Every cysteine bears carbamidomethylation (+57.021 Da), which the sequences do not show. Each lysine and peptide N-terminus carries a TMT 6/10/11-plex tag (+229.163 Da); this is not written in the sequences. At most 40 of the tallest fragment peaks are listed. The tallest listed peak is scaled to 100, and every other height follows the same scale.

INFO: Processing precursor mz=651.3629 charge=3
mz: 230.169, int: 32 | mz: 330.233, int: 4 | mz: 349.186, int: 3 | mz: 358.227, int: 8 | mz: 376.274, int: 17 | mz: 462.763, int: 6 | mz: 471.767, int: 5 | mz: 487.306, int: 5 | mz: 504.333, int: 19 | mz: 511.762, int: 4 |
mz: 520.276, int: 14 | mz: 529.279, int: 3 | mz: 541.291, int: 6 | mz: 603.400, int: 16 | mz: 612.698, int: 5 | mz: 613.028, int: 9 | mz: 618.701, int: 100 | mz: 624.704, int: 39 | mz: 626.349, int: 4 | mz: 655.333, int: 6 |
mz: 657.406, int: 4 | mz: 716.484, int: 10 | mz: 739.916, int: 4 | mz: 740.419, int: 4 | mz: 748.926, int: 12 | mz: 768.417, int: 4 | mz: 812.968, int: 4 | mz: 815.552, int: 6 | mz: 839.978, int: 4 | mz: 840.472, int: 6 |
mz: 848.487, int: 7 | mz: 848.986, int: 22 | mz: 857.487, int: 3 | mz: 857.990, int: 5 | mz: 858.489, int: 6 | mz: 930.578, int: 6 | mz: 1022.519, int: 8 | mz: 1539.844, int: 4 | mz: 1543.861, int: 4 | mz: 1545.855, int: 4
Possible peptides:
* QNS(+79.97)NLRDVLVQK | 99%
Molecular formula: C75[13C]8H145N22[15N]2O27P; Bonds covered: 8 of 11; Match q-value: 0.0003; Protein: Ion transport domain-containing protein (CHLRE_10g434600v5, A0A2K3DA34); Species: Chlamydomonas reinhardtii
Assigned peaks:
mz,ion
376.27,y1
504.33,y2
603.40,y3
716.48,y4
815.55,y5
930.58,y6
657.41,y9++
358.23,b1
487.31,y2-NH3
541.29,b3-H3PO4
655.33,b4-H3PO4
768.42,b5-H3PO4
462.76,b6-H3PO4++
520.28,b7-H3PO4++
626.35,b9-H3PO4++
739.92,b11-H3PO4++
330.23,a1
618.70,parent-H3PO4+++
230.17,cleaved tag
740.42,b11-H3PO4++ iso1

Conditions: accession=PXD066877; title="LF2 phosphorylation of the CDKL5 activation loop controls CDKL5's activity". Sample origin: Chlamydomonas reinhardtii. Experimental condition: method: TMT 6-plex, Q Exactive Plus. Proteolytic enzyme: trypsin. Fragmentation = HCD.